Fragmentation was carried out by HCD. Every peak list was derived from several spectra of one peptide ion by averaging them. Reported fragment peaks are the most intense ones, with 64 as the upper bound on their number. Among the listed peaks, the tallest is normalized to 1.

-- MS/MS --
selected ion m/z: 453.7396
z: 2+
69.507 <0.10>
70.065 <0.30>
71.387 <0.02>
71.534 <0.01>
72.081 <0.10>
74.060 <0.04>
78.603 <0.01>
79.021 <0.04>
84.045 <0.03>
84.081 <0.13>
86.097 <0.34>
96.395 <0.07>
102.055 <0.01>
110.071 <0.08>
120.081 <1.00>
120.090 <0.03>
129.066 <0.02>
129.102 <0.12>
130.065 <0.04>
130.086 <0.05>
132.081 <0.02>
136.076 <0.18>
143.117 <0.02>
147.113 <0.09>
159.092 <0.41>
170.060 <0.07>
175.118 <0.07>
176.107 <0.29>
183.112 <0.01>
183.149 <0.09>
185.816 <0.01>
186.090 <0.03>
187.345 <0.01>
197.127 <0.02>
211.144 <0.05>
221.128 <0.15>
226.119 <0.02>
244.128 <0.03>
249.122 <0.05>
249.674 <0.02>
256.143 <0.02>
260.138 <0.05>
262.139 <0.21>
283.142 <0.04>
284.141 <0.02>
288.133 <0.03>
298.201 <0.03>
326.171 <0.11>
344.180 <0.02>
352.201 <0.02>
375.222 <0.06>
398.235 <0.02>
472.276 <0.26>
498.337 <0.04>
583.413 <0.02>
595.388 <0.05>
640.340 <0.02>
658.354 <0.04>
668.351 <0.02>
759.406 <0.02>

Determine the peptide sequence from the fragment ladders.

The neutral mass of the precursor (m/z 453.7396, 2+) is 905.465 Da.

From the C-terminus, the y series, with water plus one proton (19.018) as its origin:
y1 147.113: +128.095 = K
y2 262.139: +115.026 = D
y3 375.222: +113.083 = L/I
y4 472.276: +97.054 = P
y5 658.354: +186.078 = W
y6 759.406: +101.052 = T
From the final y ion to the full peptide (MH+): 147.07 = F

For the matched peptide, FTWPLDK, the calculated mass is 905.465 Da. These steps cannot tell L from I.

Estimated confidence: confident
Labelled peaks:
  147.113 y1
  262.139 y2
  375.222 y3
  472.276 y4
  658.354 y5
  759.406 y6
  249.122 b2
  129.102 y1-H2O
  130.086 y1-NH3
  244.128 y2-H2O
  640.340 y5-H2O
  221.128 a2
  183.149 PL-CO internal
  211.144 PL internal
  256.143 WP-CO internal
  260.138 TW-CO internal
  284.141 WP internal
  288.133 TW internal
  326.171 PLD internal
  70.065 P immonium
  74.060 T immonium
  84.081 K-NH3 immonium
  86.097 L/I immonium
  120.081 F immonium
  159.092 W immonium